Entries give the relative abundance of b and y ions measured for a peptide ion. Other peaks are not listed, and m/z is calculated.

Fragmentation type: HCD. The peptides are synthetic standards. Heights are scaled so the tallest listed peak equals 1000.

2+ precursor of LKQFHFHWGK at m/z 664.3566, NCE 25
147.113	1000 [y1]
204.134	119 [y2]
242.186	141 [b2]
370.245	79 [b3]
390.214	232 [y3]
527.273	86 [y4]
543.767	94 [y8^2+]
607.815	75 [y9^2+]
654.372	74 [b5]
674.341	152 [y5]
811.400	141 [y6]
938.500	158 [b7]
958.468	150 [y7]
1086.527	97 [y8]

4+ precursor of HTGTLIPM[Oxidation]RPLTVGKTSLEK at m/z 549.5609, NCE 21
147.113	160 [y1]
239.114	218 [b2]
312.179	91 [b6^2+]
381.721	102 [y7^2+]
397.183	36 [b4]
431.256	27 [y8^2+]
510.267	691 [b5]
512.274	32 [b9^2+]
524.964	464 [y14^3+]
562.659	48 [y15^3+]
577.319	113 [y5]
617.342	33 [b11^2+]
623.351	128 [b6]
653.043	240 [y18^3+]
667.866	83 [b12^2+]
683.710	245 [b19^3+]
686.726	135 [y19^3+]
717.400	77 [b13^2+]
745.911	72 [b14^2+]
762.436	88 [y7]
786.943	1000 [y14^2+]
843.485	29 [y15^2+]

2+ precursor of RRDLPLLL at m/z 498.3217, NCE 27
132.102	362 [y1]
245.186	447 [y2]
313.210	88 [b2]
376.232	432 [b6^2+]
428.236	675 [b3]
432.774	988 [b7^2+]
455.323	366 [y4]
541.320	234 [b4]
568.407	1000 [y5]
751.457	110 [b6]

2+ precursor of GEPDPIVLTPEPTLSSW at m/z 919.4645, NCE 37
187.071	59 [b2]
205.097	1000 [y1]
284.124	72 [b3]
292.129	902 [y2]
379.161	49 [y3]
609.288	185 [b6]
690.346	927 [y6]
708.356	341 [b7]
821.440	158 [b8]
916.441	238 [y8]
922.488	135 [b9]
1017.489	165 [y9]

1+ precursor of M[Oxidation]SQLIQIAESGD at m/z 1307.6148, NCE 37
191.066	23 [y2]
235.075	227 [b2]
278.098	48 [y3]
363.133	1000 [b3]
476.217	511 [b4]
589.301	106 [b5]
717.360	34 [b6]

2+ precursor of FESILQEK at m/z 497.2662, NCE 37
147.113	246 [y1]
259.153	43 [y4^2+]
276.155	591 [y2]
277.118	802 [b2]
315.695	6 [y5^2+]
364.150	180 [b3]
404.214	523 [y3]
477.234	6 [b4]
517.298	1000 [y4]
630.382	162 [y5]
717.414	906 [y6]
846.457	202 [y7]